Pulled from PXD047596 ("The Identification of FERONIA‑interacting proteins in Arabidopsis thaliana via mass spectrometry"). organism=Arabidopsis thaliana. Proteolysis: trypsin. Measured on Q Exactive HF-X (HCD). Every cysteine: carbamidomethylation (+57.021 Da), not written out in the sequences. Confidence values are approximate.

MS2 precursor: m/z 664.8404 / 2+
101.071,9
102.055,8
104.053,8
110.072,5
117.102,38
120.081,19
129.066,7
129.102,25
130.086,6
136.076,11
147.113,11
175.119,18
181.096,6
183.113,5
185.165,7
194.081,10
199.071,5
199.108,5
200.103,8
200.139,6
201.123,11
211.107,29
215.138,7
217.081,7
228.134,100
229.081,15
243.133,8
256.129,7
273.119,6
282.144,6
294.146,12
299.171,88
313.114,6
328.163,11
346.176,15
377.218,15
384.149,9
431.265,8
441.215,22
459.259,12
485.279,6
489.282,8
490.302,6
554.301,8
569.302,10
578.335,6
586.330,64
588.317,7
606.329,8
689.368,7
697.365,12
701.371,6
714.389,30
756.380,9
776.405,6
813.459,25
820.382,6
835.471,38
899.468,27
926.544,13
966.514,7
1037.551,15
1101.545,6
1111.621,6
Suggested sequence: VQAMPTFIFM[+15.9949]K
Match probability: 99%
Alternative assignments: -
Theoretical neutral mass: 1327.6669 Da
Source protein: Thioredoxin H3 (TRX3, Q42403)
Taxon: Arabidopsis thaliana
Precursor neutral mass: 1327.666 Da
Peak assignments:
b2	228.134
b3	299.171
y7-CH4SO	835.471
b2-NH3	211.107
y7	899.468
y1-H2O	129.102
y3	441.215
Imm-F	120.081
y9-CH4SO	1037.551
y3-CH4SO	377.218
int PTF	346.176
int PTFI	459.259
y2	294.146
int PTF-H2O	328.163
y1	147.113
Imm-Q	101.071
Imm-M	104.053
int PTFIF	606.329
y4	554.301
y8-CH4SO	966.514
y5	701.371
y9	1101.545
y4-CH4SO	490.302
a2	200.139
b3-NH3	282.144
y1-NH3	130.086